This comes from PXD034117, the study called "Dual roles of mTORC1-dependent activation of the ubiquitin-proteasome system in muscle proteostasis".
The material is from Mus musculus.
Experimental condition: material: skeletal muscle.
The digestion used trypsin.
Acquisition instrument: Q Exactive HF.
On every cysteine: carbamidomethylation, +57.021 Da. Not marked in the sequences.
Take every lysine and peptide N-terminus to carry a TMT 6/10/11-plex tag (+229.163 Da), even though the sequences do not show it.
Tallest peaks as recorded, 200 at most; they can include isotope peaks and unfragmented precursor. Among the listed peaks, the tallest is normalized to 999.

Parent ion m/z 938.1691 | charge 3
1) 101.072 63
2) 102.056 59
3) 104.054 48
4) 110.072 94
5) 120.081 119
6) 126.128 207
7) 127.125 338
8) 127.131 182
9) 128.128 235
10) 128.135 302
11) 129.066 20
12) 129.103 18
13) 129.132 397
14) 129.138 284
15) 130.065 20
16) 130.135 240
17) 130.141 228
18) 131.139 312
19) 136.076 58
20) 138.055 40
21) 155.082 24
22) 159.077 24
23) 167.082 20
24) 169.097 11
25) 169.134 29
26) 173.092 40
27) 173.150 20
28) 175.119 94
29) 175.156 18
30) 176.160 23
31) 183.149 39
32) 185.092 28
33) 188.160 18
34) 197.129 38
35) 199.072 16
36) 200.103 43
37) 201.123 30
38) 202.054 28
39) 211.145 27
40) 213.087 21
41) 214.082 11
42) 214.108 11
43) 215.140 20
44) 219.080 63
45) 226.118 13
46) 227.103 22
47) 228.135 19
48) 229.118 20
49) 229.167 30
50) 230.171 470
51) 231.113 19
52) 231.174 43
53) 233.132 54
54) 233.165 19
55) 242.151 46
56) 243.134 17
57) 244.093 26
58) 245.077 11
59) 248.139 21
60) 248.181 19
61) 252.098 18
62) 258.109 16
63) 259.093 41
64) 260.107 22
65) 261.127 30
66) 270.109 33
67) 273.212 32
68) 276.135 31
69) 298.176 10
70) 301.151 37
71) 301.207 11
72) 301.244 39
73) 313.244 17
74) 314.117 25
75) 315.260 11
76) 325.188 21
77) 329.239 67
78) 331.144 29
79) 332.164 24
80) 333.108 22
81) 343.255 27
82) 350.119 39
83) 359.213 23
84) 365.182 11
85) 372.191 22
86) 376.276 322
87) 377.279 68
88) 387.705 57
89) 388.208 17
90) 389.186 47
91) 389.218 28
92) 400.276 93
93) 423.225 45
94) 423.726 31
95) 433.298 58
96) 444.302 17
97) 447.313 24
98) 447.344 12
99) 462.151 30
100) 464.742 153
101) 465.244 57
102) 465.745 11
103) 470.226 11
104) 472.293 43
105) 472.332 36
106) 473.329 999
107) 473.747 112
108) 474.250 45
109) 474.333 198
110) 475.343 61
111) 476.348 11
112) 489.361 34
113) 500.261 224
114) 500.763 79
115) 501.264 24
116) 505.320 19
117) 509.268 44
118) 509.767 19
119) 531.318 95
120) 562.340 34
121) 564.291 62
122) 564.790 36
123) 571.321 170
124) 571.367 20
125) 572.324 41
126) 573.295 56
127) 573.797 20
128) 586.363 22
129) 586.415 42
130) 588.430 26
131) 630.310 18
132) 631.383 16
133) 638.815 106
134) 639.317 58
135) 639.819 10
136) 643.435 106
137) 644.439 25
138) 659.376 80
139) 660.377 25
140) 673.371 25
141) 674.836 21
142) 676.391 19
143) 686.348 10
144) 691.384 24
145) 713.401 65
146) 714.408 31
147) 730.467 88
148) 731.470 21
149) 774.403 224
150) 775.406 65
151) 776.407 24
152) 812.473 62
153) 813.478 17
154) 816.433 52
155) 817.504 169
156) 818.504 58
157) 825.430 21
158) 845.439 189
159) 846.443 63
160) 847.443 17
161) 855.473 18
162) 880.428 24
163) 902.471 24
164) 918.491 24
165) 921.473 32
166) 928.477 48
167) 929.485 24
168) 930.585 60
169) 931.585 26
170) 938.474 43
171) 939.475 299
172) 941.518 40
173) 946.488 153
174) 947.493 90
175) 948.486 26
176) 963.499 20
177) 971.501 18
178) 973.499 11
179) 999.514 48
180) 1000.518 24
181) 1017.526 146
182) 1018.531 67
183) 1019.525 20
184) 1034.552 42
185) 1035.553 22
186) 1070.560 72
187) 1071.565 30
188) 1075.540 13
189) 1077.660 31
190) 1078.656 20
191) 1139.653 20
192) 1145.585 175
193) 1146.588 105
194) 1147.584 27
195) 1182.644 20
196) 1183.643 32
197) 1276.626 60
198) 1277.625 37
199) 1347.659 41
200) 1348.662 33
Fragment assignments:
mz,ion
101.072,imm. Q
104.054,imm. M
120.081,imm. F
126.128,reporter ion
127.125,reporter ion
127.131,reporter ion
128.128,reporter ion
128.135,reporter ion
129.132,reporter ion
129.138,reporter ion
130.135,reporter ion
130.141,reporter ion
131.139,reporter ion
155.082,internal AT-H2O
173.092,internal AT
183.149,internal LP-CO
200.103,internal AQ
201.123,internal IS
211.145,internal LP
219.080,internal AM(ox)
230.171,intact tag
231.174,intact tag iso1
233.132,internal M(ox)L-CO
242.151,internal LQ
244.093,internal QD
248.139,internal QF-CO
260.107,internal MQ
261.127,internal M(ox)L
276.135,internal QF
301.151,internal TAQ
301.244,a1
329.239,b1
331.144,internal AMQ
332.164,internal AM(ox)L
350.119,internal MAM(ox)
372.191,internal ATAQ
376.276,y1
377.279,y1 iso1
389.186,internal M(ox)LQ
389.218,internal LQF
400.276,b2
473.329,y2
474.333,y2 iso1
531.318,b3
586.415,y3
631.383,a4
643.435,y4
644.439,y4 iso1
659.376,b4
660.377,b4 iso1
730.467,y5
731.470,y5 iso1
774.403,b5
775.406,b5 iso1
776.407,b5 iso2
817.504,y6
818.504,y6 iso1
845.439,b6
846.443,b6 iso1
847.443,b6 iso2
918.491,a7
928.477,b7-H2O
929.485,b7-H2O iso1
930.585,y7
931.585,y7 iso1
946.488,b7
947.493,b7 iso1
999.514,b8-H2O
1000.518,b8-H2O iso1
1017.526,b8
1018.531,b8 iso1
1019.525,b8 iso2
1077.660,y8
1078.656,y8 iso1
1145.585,b9
1146.588,b9 iso1
1147.584,b9 iso2
1276.626,b10
1277.625,b10 iso1
1347.659,b11
1348.662,b11 iso1
Call: VAMQDATAQMAM(ox)LQFISSGLPK
Confidence: 99%
Calculated monoisotopic mass: 2811.4739 Da | Mass error: +4.1 ppm | Share of listed intensity explained: 66% | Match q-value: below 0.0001 | Source protein: Aconitate hydratase, mitochondrial (Aco2, Q99KI0) | Residues: 96-117 | Protein's organism: Mus musculus | Measured neutral mass: 2811.485 Da | Residues the ladder does not order: M12-Q14